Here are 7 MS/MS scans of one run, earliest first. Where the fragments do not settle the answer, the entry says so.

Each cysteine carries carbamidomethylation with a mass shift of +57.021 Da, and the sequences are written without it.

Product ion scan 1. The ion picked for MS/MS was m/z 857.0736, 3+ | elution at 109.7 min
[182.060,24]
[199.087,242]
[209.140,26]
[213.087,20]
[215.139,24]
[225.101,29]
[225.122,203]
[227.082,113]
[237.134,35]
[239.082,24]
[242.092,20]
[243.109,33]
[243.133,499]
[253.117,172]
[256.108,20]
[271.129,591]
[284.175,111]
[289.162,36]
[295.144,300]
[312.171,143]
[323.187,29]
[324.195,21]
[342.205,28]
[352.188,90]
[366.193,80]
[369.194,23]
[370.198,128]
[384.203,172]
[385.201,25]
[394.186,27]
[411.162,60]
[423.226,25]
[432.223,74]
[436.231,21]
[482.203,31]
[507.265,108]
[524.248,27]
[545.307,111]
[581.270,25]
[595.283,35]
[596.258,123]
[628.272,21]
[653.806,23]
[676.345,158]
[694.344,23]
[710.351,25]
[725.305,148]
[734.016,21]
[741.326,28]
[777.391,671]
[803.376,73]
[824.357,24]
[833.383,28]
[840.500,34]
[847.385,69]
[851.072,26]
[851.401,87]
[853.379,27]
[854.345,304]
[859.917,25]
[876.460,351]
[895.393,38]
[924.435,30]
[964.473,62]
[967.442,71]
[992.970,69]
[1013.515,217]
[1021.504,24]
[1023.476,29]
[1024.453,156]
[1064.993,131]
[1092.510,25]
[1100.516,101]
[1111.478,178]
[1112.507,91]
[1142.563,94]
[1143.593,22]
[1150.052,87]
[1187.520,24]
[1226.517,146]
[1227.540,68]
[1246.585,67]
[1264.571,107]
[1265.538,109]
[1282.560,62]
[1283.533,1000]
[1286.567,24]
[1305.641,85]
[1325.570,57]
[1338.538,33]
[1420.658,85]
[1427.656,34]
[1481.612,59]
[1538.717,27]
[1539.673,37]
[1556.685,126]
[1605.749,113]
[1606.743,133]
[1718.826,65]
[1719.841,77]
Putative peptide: [Acetyl]-EVVAGSHELGQDYEHVTMLQER
Chance of being right: 75%
Competing matches: something else, probability 25%
Ions assigned: HV-CO internal (209.140) | SH internal (225.101) | HV internal (237.134) | a_2 (243.133) | b_2-H2O (253.117) | b_2 (271.129) | a_3 (342.205) | b_3-H2O (352.188) | b_3 (370.198) | GSHE internal (411.162) | b_4-H2O (423.226) | y_3 (432.223) | y_8(2+) (507.265) | y_4 (545.307) | y_5 (676.345) | y_19(3+) (734.016) | y_6 (777.391) | y_13(2+) (803.376) | b_8-H2O (833.383) | b_15(2+) (847.385) | precursor-H2O(3+) (851.072) | b_8 (851.401) | y_14(2+) (859.917) | y_7 (876.460) | y_15(2+) (924.435) | b_9 (964.473) | y_16(2+) (992.970) | y_8 (1013.515) | b_10 (1021.504) | y_18(2+) (1064.993) | y_19(2+) (1100.516) | y_9 (1142.563) | y_20(2+) (1150.052) | b_12-H2O (1246.585) | b_12 (1264.571) | y_10 (1305.641) | y_11 (1420.658) | b_13 (1427.656) | b_14-NH3 (1539.673) | b_14 (1556.685) | y_13 (1605.749) | y_13+i (1606.743) | y_14 (1718.826) | y_14+i (1719.841)

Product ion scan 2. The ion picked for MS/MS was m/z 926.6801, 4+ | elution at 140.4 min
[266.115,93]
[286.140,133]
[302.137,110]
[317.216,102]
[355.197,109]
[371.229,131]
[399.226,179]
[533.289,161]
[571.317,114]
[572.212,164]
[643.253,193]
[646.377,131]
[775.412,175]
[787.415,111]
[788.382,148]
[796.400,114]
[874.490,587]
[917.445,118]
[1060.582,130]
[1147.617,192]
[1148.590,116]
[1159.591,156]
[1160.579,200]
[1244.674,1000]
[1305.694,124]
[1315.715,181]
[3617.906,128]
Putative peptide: KTADHTAAPTADGDDEEMMATEVAPSSVVELTDLGK at M+1
Chance of being right: 90%
Competing matches: n/a
Theoretical neutral mass: 3701.6924 Da
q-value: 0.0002
Taxon: Mus musculus
Residues the ladder does not order: K1-A8, P9-V23, S27-V28, T32-D33, L34-K36
Ions assigned: DLG internal (286.140) | ATE internal (302.137) | y_3 (317.216) | VAPS internal (355.197) | y_5 (533.289) | y_6 (646.377) | y_7 (775.412) | b_8 (796.400) | y_8 (874.490) | y_10 (1060.582) | y_11 (1147.617) | y_12 (1244.674) | y_13 (1315.715)

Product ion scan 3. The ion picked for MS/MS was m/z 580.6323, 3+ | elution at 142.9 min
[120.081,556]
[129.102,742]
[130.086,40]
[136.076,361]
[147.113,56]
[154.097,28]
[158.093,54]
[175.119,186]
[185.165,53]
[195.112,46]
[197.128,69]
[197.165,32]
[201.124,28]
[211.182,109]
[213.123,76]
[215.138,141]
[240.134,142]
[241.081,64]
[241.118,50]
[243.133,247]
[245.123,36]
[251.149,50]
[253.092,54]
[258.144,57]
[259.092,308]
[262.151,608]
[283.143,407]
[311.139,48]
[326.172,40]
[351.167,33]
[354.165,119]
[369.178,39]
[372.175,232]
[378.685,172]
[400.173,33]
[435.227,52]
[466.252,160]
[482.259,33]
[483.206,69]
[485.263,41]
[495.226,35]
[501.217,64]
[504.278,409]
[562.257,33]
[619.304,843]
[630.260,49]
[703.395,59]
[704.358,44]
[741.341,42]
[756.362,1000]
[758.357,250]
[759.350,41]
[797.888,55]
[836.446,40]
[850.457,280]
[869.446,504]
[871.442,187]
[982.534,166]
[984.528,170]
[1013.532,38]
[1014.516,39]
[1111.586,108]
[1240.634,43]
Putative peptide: KQ[Deamidated]ELEEILHDLESR
Chance of being right: 99%
Competing matches: n/a
Theoretical neutral mass: 1738.8737 Da
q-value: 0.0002
Taxon: Mus musculus
Residues the ladder does not order: K1-Q2, E3-E5, L11-E12
Ions assigned: y_1-NH3 (158.093) | y_1 (175.119) | EL-CO internal (215.138) | b_2-H2O (240.134) | Q[Deamidated]E-H2O internal (241.081) | b_2-NH3 (241.118) | EL internal (243.133) | y_2-NH3 (245.123) | LH internal (251.149) | HD internal (253.092) | b_2 (258.144) | Q[Deamidated]E internal (259.092) | y_2 (262.151) | Q[Deamidated]EL-H2O internal (354.165) | b_3-H2O (369.178) | Q[Deamidated]EL internal (372.175) | y_6(2+) (378.685) | y_7(2+) (435.227) | b_4-H2O (482.259) | LEEI internal (485.263) | Q[Deamidated]ELE internal (501.217) | y_4 (504.278) | y_5 (619.304) | y_6 (756.362) | b_6 (758.357) | y_13-NH3(2+) (797.888) | y_7 (869.446) | b_7 (871.442) | y_8 (982.534) | b_8 (984.528) | y_9 (1111.586)

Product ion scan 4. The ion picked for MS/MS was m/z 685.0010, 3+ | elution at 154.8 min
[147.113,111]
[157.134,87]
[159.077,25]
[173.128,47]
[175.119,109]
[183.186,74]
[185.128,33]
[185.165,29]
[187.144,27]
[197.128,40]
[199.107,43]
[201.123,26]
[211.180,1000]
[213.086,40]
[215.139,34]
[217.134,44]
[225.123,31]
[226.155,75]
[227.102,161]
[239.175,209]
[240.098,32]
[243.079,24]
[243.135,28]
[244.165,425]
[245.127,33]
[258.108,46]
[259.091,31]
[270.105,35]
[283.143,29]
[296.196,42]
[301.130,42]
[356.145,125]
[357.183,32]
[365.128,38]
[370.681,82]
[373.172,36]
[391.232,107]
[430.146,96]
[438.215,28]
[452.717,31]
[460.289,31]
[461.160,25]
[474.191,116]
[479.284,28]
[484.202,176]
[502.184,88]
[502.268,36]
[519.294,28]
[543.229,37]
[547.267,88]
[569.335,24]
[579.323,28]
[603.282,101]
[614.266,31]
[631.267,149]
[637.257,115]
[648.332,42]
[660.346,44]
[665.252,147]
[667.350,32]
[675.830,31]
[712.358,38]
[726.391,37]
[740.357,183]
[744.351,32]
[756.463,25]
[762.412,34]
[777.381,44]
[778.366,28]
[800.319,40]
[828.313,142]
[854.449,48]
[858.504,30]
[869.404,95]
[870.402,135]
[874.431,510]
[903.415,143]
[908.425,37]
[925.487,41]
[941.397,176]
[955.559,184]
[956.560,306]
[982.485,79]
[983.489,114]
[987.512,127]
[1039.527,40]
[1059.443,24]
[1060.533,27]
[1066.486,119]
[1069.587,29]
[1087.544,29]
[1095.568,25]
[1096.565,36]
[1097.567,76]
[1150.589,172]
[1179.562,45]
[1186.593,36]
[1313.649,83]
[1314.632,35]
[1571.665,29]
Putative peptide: [Delta:H(2)C(2)]-VLGFCHYYLPEEQFPK
Chance of being right: 85%
Competing matches: something else, probability 15%
Theoretical neutral mass: 2051.9815 Da
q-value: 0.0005
Taxon: Mus musculus
Residues the ladder does not order: V1-L2, F4-H6
Ions assigned: y_1 (147.113) | PE-CO internal (199.107) | a_2 (211.180) | FP-CO internal (217.134) | y_2-H2O (226.155) | PE internal (227.102) | b_2 (239.175) | EQ-H2O internal (240.098) | y_2 (244.165) | FP internal (245.127) | EQ internal (258.108) | EE internal (259.091) | b_3 (296.196) | HY internal (301.130) | PEE internal (356.145) | GFC internal (365.128) | b_6(2+) (370.681) | y_3 (391.232) | CHY internal (461.160) | PEEQ internal (484.202) | GFCH internal (502.184) | y_4-NH3 (502.268) | y_4 (519.294) | y_5 (648.332) | a_6 (712.358) | b_6 (740.357) | y_6 (777.381) | y_13-H2O(2+) (870.402) | y_7 (874.431) | b_7 (903.415) | y_8 (987.512) | b_8 (1066.486) | y_9 (1150.589) | b_9 (1179.562) | y_10 (1313.649)

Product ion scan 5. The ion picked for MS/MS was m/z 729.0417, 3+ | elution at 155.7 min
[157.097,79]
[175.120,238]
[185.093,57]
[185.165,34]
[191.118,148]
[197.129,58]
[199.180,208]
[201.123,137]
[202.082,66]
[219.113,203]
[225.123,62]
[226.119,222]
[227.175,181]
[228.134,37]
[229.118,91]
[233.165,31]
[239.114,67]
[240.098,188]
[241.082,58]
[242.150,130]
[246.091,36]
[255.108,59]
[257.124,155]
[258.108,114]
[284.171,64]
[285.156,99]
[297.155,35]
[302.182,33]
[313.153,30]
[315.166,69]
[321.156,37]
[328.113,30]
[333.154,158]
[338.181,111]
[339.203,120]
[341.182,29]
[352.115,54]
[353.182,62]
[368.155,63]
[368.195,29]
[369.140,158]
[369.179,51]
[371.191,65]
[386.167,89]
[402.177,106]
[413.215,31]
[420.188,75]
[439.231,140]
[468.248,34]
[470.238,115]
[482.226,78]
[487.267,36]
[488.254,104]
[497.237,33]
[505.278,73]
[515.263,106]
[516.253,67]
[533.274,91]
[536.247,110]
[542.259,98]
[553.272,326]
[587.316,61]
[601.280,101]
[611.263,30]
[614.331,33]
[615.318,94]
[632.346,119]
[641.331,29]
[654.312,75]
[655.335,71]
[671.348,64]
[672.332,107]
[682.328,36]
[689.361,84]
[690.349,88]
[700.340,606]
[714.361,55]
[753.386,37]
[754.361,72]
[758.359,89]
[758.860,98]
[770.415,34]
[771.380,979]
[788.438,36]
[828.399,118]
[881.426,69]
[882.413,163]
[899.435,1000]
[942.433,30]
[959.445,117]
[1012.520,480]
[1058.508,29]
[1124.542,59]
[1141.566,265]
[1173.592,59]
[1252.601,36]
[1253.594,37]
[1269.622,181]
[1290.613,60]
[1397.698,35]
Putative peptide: FANSLVGVQQQ[Deamidated]LQAFNTYR
Chance of being right: 98%
Competing matches: n/a
Theoretical neutral mass: 2184.0964 Da
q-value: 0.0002
Taxon: Mus musculus
Residues the ladder does not order: F1-A2
Ions assigned: VG internal (157.097) | y_1 (175.120) | a_2 (191.118) | SL internal (201.123) | NS internal (202.082) | b_2 (219.113) | VQ internal (228.134) | LQ internal (242.150) | QQ internal (257.124) | QQ[Deamidated] internal (258.108) | GVQ internal (285.156) | NSL-H2O internal (297.155) | NSL internal (315.166) | y_2-NH3 (321.156) | b_3 (333.154) | y_2 (338.181) | QQ[Deamidated]L internal (371.191) | QQQ[Deamidated] internal (386.167) | b_4-H2O (402.177) | GVQQ internal (413.215) | b_4 (420.188) | y_3 (439.231) | a_5 (505.278) | b_5-H2O (515.263) | b_5-NH3 (516.253) | b_5 (533.274) | y_4-NH3 (536.247) | y_4 (553.272) | b_6-H2O (614.331) | b_6-NH3 (615.318) | b_6 (632.346) | b_7-H2O (671.348) | b_7-NH3 (672.332) | y_5-H2O (682.328) | b_7 (689.361) | y_11-H2O(2+) (690.349) | y_5 (700.340) | y_6-NH3 (754.361) | b_8-H2O (770.415) | y_6 (771.380) | b_8 (788.438) | y_7-H2O (881.426) | y_7-NH3 (882.413) | y_7 (899.435) | y_8 (1012.520) | y_9-NH3 (1124.542) | y_9 (1141.566) | b_11 (1173.592) | y_10-NH3 (1252.601) | y_10-NH3+i (1253.594) | y_10 (1269.622) | y_11 (1397.698)

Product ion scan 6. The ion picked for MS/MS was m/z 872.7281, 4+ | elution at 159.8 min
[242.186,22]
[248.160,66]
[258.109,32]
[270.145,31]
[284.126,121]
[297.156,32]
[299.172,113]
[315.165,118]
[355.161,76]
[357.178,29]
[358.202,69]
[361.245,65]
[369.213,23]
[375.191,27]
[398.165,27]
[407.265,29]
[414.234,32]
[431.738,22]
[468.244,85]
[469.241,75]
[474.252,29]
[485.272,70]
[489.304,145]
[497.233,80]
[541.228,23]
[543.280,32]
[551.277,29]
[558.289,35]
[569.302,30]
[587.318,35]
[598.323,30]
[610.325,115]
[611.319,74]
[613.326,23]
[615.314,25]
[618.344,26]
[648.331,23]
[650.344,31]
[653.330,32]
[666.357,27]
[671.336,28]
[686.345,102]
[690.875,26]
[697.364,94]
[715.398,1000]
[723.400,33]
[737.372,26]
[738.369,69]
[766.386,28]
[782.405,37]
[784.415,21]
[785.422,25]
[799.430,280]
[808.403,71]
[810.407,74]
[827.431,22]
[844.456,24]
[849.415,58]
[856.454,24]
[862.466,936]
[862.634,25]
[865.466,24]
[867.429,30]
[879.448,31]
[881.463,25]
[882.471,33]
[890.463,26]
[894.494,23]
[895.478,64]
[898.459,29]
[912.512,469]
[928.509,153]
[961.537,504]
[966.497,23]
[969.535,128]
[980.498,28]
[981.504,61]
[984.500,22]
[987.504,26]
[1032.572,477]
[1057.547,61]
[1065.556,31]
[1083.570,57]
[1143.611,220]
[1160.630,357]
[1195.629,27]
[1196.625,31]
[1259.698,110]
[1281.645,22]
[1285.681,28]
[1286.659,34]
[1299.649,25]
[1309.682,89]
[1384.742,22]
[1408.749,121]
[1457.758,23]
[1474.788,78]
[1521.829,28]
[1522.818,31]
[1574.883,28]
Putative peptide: no peptide assigned

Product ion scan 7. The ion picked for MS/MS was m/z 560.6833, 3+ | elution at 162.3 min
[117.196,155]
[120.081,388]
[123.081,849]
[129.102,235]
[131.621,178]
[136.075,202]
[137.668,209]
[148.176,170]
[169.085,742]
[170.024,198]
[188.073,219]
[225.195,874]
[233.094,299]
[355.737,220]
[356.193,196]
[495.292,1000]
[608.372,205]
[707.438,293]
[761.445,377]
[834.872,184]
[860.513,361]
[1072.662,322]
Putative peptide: [Delta:H(2)C(2)]-LLGNAIVIVLGHHLGK
Chance of being right: 40%
Competing matches: something else, probability 60%
Ions assigned: y_1-H2O (129.102) | a_2 (225.195) | LGNA internal (356.193) | b_5 (495.292) | b_6 (608.372) | b_7 (707.438) | y_7 (761.445) | y_8 (860.513) | y_10 (1072.662)

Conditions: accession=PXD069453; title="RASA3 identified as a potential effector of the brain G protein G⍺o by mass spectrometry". Sample origin: Mus musculus. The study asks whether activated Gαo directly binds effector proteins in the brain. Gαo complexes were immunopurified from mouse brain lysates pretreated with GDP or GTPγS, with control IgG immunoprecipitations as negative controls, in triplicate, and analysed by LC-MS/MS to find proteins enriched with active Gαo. Whole brain lysate pretreated with GDP or GTPγS; anti-Gαo or control IgG crosslinked-bead IP; short SDS-PAGE gel plug, in-gel trypsin digestion; nanoACQUITY UPLC C18, Q Exactive Plus DDA HCD. Sample conditions: material: whole brain lysate immunoprecipitate; treatment: anti-Gαo IP, GDP; dose: 100 µM nucleotide; extract: gel plug in-gel tryptic digest. The proteins were cleaved with trypsin. Instrument: Q Exactive Plus; fragmentation: HCD.